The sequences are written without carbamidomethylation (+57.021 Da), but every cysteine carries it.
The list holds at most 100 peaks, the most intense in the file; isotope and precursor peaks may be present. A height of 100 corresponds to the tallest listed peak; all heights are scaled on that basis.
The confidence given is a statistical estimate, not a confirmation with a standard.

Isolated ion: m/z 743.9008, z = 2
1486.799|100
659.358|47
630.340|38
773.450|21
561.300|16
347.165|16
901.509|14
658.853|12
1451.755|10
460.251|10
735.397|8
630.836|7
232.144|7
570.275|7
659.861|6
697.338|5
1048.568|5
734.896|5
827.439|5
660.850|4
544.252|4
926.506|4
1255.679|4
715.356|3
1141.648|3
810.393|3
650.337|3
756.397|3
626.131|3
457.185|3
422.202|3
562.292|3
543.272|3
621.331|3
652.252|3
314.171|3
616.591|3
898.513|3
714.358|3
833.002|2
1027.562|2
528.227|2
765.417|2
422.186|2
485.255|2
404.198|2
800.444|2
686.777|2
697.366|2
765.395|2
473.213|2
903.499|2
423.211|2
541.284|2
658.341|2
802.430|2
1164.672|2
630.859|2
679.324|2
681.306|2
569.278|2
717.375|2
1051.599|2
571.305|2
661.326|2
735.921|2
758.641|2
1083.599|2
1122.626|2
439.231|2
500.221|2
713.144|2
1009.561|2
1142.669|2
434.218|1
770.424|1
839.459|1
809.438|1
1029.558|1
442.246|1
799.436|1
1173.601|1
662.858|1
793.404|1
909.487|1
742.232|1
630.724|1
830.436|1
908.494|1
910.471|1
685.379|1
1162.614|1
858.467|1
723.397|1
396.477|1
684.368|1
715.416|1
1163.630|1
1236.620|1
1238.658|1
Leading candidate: GLGPNFQIVTLN[Deamidated]GR
Confidence in the match: 0.99
Not ruled out: none
Modifications: deamidation on N12 | Molecular formula: C66H107N19O20 | Theoretical neutral mass: 1485.7940 Da | Share of listed intensity explained: 62% | Bonds covered: 11 of 13 | Taxon: Caulobacter vibrioides | Observed mass: 1485.787 Da | Order not shown by the fragments: G1-L2, G13-R14
Peak annotations: 232.144 (y2) | 347.165 (y3) | 422.202 (b5-NH3) | 439.231 (b5) | 442.246 (y8-H2O++) | 460.251 (y4) | 561.300 (y5) | 569.278 (b6-NH3) | 621.331 (y11-H2O++) | 630.340 (y11++) | 630.836 (y11++ iso1) | 650.337 (y12-NH3++) | 658.853 (y12++) | 697.338 (b7-NH3) | 714.358 (b7) | 734.896 (prec-H2O++) | 735.397 (prec-NH3++) | 773.450 (y7) | 809.438 (b8-H2O) | 827.439 (b8) | 898.513 (a9) | 901.509 (y8) | 908.494 (b9-H2O) | 909.487 (b9-NH3) | 926.506 (b9) | 1009.561 (b10-H2O) | 1027.562 (b10) | 1048.568 (y9) | 1122.626 (b11-H2O) | 1162.614 (y10) | 1238.658 (b12-NH3) | 1255.679 (b12) | 1486.799 (prec)

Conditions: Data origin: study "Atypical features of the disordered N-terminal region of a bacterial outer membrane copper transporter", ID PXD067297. The sample is from Caulobacter vibrioides NA1000. Recorded for this sample: strain: NA1000; medium: PYE. The digesting enzyme was trypsin. These spectra were measured on timsTOF Pro.